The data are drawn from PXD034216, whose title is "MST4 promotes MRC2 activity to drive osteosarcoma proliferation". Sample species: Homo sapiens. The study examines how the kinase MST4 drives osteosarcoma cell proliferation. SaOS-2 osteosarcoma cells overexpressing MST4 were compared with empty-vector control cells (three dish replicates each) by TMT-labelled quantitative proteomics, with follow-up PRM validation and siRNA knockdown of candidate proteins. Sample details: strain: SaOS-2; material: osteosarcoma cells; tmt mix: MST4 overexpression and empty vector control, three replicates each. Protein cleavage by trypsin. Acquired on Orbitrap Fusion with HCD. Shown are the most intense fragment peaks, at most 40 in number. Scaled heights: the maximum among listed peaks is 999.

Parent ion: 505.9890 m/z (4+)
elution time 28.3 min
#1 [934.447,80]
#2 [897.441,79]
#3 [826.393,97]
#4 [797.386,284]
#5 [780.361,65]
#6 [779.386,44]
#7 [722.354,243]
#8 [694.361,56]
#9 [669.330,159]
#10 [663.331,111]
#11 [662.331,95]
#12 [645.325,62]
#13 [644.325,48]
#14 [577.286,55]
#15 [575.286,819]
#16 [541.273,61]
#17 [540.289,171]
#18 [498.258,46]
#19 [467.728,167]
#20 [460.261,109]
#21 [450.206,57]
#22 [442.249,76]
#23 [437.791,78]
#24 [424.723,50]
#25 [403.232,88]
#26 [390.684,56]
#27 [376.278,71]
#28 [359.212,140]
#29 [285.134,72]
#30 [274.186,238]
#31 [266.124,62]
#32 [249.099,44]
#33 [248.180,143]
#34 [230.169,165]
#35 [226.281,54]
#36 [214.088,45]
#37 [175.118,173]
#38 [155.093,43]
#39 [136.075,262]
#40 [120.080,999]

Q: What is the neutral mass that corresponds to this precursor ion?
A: By the relation M = (m/z − 1.00728) × 4, M is 2019.927 Da.

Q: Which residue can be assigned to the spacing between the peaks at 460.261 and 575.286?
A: Taking the difference yields 115.025, in agreement with aspartate (D), residue mass 115.027.

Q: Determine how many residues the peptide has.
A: Number of residues: 14.

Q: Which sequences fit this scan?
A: [TMT6plex]-ETDFM[Oxidation]AFHQEHEVR
Confidence: confident

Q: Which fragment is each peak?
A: 175.118 y1; 274.186 y2; 403.232 y3; 540.289 y4; 669.330 y5; 797.386 y6; 934.447 y7; 467.728 y7++; 359.212 b1; 460.261 b2; 575.286 b3; 722.354 b4; 779.386 y6-H2O; 780.361 y6-NH3; 390.684 y6-NH3++; 442.249 b2-H2O; 694.361 a4; 266.124 internal HQ; 285.134 internal FH; 120.080 immonium F; 230.169 tag ion